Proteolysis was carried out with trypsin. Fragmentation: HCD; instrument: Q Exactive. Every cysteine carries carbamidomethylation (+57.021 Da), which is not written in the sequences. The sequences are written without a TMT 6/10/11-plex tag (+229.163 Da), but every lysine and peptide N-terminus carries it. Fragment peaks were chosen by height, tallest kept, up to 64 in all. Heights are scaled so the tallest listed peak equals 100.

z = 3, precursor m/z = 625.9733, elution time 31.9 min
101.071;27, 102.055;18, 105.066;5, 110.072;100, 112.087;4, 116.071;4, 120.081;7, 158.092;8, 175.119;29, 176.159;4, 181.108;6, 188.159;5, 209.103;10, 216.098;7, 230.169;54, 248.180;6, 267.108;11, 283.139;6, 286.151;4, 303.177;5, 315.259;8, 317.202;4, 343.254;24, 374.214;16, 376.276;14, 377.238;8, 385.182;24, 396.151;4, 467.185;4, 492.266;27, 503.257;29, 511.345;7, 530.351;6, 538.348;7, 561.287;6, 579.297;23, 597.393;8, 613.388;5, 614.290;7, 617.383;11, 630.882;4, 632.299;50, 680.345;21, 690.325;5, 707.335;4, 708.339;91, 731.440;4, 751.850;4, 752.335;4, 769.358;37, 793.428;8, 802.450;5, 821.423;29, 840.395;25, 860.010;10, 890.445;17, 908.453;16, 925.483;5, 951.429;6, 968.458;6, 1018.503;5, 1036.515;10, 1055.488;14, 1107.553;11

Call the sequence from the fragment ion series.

Since the precursor at m/z 625.9733 has charge 3+, its neutral mass is 1874.898 Da.

With water plus a proton (19.018) as the starting point, the y ladder from the C-terminus reads:
y1 175.119: +156.101 = R
y2 303.177: +128.058 = Q
y3 374.214: +71.037 = A
y4 503.257: +129.043 = E
y5 632.299: +129.042 = E
y6 769.358: +137.059 = H
y7 840.395: +71.037 = A
y8 968.458: +128.063 = Q
y9 1055.488: +87.030 = S
From the final y ion to the full peptide (MH+): 820.42 = a gap that this step does not resolve

Take a proton (1.007) as the start and read the b series from the N-terminus:
b1 377.238: +376.231 = F with the terminal +229.16
b2 492.266: +115.028 = D
b3 579.297: +87.031 = S
b4 708.339: +129.042 = E
b5 821.423: +113.084 = L/I
b6 908.453: +87.030 = S
b7 1036.515: +128.062 = Q
b8 1107.553: +71.038 = A

Peptide matched to the spectrum: FDSELSQAHEEAQR, computed mass 1874.896 Da. These steps cannot tell L from I.

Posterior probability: 99%
Ion assignments:
110.072,immonium H
708.339,b4
230.169,cleaved tag
632.299,y5
769.358,y6
175.119,y1
503.257,y4
821.423,b5
101.071,immonium Q
492.266,b2
840.395,y7
385.182,y6^2+
579.297,b3
680.345,a4
102.055,immonium E
890.445,b6-18
374.214,y3
908.453,b6
1055.488,y9
267.108,internal HE
1107.553,b8
209.103,internal AH
1036.515,b7
377.238,b1
793.428,a5
158.092,y1-17
120.081,immonium F
614.290,y5-18
216.098,internal SQ
968.458,y8
181.108,internal AH-28
561.287,b3-18
951.429,y8-17
1018.503,b7-18
690.325,b4-18
303.177,y2
112.087,immonium R-17
286.151,y2-17
751.850,b11^2+
396.151,internal HEE
467.185,internal AHEE
752.335,y6-17